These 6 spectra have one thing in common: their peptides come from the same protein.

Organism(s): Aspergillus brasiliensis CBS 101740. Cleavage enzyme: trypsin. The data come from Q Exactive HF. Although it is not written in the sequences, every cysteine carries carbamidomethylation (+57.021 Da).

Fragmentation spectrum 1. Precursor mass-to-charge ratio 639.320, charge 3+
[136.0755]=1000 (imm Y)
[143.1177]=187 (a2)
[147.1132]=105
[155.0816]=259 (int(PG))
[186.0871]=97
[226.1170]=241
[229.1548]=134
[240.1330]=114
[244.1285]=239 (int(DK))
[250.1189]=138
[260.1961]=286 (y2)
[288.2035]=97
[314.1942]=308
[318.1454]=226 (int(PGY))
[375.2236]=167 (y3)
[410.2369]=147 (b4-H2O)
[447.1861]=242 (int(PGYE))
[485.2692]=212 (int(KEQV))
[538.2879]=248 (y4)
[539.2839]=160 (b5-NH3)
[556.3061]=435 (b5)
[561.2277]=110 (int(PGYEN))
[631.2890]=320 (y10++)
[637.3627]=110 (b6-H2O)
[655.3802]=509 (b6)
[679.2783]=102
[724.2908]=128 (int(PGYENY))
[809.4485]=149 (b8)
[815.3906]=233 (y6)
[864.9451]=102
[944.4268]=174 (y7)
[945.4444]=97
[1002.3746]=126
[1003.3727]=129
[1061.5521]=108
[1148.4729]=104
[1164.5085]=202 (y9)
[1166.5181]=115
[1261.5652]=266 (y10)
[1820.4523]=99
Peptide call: GLKEQVPGYENYYDKL
Match probability: 0.99

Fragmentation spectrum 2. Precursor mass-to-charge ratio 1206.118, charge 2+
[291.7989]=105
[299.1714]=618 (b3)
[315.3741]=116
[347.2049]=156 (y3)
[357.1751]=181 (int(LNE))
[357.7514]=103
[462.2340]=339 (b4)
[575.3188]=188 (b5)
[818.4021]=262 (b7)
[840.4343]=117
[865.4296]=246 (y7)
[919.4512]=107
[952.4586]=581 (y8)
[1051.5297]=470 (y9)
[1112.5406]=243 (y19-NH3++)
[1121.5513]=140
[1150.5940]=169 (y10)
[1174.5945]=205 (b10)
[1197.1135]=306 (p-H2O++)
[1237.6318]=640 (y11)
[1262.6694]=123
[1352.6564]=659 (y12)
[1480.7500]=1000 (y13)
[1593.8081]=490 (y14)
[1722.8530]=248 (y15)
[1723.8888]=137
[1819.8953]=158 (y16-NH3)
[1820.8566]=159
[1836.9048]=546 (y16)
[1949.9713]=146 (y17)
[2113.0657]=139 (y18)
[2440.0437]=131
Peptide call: AVQYLNEIKDSVVSGFQWATR
Match probability: 0.99

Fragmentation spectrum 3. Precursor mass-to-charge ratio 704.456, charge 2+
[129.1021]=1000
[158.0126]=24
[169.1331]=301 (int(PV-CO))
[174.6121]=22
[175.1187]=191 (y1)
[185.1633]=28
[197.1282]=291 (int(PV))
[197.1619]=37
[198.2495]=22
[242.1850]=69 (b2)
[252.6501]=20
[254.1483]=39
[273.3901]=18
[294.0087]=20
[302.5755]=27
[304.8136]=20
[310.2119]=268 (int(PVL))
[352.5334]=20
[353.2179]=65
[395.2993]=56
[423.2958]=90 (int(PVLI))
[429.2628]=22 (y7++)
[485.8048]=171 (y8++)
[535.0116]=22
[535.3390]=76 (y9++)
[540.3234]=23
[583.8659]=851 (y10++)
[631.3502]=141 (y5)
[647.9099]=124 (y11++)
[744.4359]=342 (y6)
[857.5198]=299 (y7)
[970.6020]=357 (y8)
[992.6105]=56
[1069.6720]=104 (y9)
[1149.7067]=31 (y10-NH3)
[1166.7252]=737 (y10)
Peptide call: IKPVLIINKVDR
Match probability: 0.99

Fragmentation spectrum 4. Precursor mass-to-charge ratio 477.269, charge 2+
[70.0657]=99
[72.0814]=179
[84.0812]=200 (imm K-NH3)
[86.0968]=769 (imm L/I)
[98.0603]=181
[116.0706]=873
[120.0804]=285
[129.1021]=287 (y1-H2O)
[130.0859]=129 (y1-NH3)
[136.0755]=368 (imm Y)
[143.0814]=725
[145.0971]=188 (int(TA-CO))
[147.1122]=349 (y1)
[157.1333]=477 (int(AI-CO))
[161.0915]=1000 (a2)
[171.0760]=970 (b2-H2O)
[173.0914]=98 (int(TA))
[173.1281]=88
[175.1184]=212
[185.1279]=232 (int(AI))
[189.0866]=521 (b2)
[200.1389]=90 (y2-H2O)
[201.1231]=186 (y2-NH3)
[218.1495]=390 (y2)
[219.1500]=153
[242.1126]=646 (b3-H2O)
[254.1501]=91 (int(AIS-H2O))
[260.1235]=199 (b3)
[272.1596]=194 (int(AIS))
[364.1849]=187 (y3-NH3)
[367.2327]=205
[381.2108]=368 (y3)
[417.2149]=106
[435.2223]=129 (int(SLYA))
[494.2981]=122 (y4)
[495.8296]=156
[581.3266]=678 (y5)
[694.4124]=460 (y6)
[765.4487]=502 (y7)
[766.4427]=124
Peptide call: STAISLYAK
Match probability: 0.99

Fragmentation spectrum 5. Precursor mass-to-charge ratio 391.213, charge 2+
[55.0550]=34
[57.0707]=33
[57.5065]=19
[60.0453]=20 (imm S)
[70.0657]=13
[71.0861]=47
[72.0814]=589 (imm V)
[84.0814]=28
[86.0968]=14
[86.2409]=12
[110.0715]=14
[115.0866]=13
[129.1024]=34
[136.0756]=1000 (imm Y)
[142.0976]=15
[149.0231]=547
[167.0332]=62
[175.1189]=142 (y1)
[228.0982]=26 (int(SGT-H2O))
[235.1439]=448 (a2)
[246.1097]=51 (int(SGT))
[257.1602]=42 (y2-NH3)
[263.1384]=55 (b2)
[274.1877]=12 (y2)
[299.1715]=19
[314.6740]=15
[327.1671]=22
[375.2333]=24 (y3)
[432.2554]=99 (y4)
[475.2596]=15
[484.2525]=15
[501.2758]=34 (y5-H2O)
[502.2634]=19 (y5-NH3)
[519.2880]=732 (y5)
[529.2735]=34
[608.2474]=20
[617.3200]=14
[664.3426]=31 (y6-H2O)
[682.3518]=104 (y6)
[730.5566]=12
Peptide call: VYSGTVR
Match probability: 0.99

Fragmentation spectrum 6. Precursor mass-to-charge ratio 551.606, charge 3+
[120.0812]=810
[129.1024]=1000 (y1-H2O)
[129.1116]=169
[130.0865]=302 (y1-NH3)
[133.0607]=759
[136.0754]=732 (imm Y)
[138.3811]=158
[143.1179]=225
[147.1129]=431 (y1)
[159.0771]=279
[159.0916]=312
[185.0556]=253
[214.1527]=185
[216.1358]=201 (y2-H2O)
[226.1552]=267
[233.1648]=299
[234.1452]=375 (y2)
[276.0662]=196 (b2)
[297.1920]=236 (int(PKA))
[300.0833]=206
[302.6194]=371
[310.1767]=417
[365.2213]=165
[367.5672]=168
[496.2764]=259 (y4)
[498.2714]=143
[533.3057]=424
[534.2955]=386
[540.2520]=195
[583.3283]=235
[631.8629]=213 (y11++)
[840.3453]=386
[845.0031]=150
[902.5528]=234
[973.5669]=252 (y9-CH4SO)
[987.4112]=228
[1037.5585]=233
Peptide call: DCDPKAPLM(ox)LYVSK
Match probability: 0.99

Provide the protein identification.
Elongation factor 2 (ASPBRDRAFT_400991, A0A1L9UWY7).

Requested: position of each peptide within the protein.
STAISLYAK (60-68), IKPVLIINKVDR (140-151), DCDPKAPLMLYVSK (360-373), VYSGTVR (389-395), AVQYLNEIKDSVVSGFQWATR (641-661), GLKEQVPGYENYYDKL (817-832).

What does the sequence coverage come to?
79 of 832 amino acid residues (9%).